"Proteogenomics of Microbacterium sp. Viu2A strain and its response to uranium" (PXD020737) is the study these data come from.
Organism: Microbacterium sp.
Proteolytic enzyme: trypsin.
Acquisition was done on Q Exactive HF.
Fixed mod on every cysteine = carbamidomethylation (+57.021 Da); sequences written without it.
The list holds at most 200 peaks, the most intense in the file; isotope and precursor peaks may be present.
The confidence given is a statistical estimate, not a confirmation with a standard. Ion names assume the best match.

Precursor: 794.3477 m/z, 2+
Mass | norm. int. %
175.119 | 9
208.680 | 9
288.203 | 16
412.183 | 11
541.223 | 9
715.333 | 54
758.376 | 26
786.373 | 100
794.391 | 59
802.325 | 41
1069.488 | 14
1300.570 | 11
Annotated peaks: 802.33 [y7], 715.33 [b7], 786.37 [b8], 1069.49 [b11], 758.38 [a8], 412.18 [int(PGEQ)], 541.22 [int(PGEQE)]
Suggested sequence: RDSGVAEAPGEQENE (confidence 60%)
Measured neutral mass: 1586.681 Da